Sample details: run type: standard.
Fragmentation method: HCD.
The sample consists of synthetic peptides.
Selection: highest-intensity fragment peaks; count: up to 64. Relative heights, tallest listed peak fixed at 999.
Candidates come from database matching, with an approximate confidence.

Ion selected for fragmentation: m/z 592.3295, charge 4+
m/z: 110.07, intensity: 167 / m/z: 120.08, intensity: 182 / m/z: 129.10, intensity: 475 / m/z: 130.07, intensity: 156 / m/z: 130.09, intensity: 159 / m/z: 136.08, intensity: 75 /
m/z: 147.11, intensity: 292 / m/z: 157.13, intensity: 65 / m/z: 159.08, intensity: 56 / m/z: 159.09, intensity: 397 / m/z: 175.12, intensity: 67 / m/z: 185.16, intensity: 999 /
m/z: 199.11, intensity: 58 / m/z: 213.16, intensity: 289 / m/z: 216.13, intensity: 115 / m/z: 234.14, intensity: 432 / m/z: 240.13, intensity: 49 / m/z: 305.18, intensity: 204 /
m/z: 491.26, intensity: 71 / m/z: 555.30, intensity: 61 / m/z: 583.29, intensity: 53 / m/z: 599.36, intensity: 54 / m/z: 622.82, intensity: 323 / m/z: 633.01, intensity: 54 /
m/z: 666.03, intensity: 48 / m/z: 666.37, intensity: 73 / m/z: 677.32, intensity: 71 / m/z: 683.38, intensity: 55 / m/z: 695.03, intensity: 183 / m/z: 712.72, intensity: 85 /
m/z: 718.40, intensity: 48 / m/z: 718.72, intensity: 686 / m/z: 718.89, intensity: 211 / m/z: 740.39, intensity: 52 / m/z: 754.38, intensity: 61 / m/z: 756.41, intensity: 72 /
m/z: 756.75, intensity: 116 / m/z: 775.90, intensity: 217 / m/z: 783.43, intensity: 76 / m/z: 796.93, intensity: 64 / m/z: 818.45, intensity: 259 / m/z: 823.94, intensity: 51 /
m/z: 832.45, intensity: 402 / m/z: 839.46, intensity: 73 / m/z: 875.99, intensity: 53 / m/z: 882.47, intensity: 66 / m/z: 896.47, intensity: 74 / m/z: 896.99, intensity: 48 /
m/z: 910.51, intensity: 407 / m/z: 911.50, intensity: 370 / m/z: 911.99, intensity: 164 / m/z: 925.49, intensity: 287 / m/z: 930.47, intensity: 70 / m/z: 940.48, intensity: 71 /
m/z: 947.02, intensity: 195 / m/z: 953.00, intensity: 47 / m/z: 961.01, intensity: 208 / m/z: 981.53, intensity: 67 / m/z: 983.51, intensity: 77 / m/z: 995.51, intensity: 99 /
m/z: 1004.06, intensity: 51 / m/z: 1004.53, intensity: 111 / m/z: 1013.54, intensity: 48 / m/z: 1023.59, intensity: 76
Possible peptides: {"VIASVGRKPVDGTRPDNLWASK": "99%"}
Mods: none
Error: +1.0 ppm
Intensity explained: 55%
Backbone bonds with an ion: 12 of 21
Order not fixed by the main ion series: G6-D11, G12-R14, P15-D16, N17-L18
Annotated peaks:
y1-H2O	129.10
y1-NH3	130.09
y1	147.11
int. AS	159.08
imm(W)	159.09
a2	185.16
b2	213.16
y2-H2O	216.13
y2	234.14
y3	305.18
y4	491.26
y11++	622.82
y17+++	633.01
y18+++	666.03
y18+++ iso1	666.37
y19+++	695.03
y6	718.40
y20+++	718.72
y21+++	756.41
y21+++ iso1	756.75
y16-H2O++	911.50
y16-NH3++	911.99
y8	930.47